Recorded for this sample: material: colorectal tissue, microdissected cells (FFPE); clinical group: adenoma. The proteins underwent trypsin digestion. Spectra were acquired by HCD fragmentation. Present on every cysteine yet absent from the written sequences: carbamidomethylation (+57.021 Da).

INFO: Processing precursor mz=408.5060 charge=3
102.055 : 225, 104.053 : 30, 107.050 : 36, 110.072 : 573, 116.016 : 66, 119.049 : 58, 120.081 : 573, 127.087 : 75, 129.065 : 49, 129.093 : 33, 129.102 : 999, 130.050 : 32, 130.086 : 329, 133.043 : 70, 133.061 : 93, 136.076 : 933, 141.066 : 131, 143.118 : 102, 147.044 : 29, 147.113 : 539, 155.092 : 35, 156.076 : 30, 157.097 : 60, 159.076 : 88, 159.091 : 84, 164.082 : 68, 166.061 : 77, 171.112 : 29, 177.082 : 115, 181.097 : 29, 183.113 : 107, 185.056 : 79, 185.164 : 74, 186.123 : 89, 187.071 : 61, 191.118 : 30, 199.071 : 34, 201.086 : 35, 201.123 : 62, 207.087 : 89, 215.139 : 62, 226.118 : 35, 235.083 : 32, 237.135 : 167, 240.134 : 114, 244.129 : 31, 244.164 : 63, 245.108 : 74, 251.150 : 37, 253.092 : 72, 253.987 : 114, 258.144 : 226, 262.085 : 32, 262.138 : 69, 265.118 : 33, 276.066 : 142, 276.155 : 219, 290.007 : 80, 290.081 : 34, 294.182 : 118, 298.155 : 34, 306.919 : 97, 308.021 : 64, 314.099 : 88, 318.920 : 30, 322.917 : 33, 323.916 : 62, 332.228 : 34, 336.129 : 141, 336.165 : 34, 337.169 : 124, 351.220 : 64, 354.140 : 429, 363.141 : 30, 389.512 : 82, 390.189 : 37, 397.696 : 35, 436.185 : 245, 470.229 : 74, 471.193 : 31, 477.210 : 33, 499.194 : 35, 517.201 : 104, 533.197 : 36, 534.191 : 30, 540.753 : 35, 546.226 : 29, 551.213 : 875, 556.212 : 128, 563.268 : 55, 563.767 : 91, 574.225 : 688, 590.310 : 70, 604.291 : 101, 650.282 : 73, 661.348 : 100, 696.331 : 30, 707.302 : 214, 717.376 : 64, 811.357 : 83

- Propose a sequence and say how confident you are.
  HN[Deamidated]TYGVDCEK (very high)

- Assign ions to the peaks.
  * 102.055 = Imm-E
* 110.072 = Imm-H
* 129.102 = y1-H2O
* 130.086 = y1-NH3
* 133.043 = Imm-C(cam)
* 136.076 = Imm-Y
* 147.113 = y1
* 157.097 = int GV
* 235.083 = b2-H2O
* 253.092 = b2
* 258.144 = y2-H2O
* 262.085 = int CE-CO
* 265.118 = int TY
* 276.066 = int DC
* 276.155 = y2
* 290.081 = int CE
* 336.129 = b3-H2O
* 354.140 = b3
* 436.185 = y3
* 477.210 = y8-H2O^2
* 499.194 = b4-H2O
* 517.201 = b4
* 533.197 = y4-H2O
* 534.191 = y4-NH3
* 551.213 = y4
* 556.212 = b5-H2O
* 574.225 = b5
* 650.282 = y5
* 707.302 = y6

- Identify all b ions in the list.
  b2, b3, b4 and b5.

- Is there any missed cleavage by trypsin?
  None.

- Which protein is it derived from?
  Laminin subunit gamma-1 (LAMC1, P11047), residues 309 to 318.

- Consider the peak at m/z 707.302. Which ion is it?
  The signal at m/z 707.302 corresponds to y6, namely the last 6 residues (GVDCEK), charge 1+.